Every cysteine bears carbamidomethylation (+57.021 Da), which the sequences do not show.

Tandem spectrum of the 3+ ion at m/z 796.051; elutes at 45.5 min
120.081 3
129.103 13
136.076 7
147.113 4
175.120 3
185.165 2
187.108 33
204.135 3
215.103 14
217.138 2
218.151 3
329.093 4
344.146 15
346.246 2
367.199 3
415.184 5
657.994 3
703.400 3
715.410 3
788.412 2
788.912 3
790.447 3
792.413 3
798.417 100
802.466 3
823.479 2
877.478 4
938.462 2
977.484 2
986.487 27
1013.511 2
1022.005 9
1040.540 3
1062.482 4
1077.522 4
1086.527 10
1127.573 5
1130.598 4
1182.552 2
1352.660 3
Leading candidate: DVEAPTYEHDVEAQVEEVKAK
Confidence in the match: 90%
Modifications: none | Molecular formula: C103H160N26O39 | Share of listed intensity explained: 48% | Observed mass: 2385.131 Da | Residues whose order the peaks leave open: D1-V2, P5-Q14, E16-V18
Marked peaks: {"a2": 187.11, "y17++": 986.49, "b3": 344.15, "b2": 215.10, "y1-H2O": 129.10, "y19++": 1086.53, "y18++": 1022.01, "immonium Y": 136.08, "b4": 415.18, "y1": 147.11, "y19-H2O++": 1077.52, "y2": 218.15, "y6": 703.40, "y7": 802.47, "y17-H2O++": 977.48, "y3": 346.25}

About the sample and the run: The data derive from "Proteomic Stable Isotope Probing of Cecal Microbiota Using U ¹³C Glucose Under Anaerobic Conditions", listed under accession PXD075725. Conditions of this sample: organism: mouse cecal microbiota; treatment: 100% U-13C glucose labelling; medium: deoxygenated M9 medium with 0.3 g/L sodium thioglycolate; setting: anaerobic incubation. Digestion protease: trypsin. Instrument and fragmentation method: Orbitrap Fusion Lumos, HCD.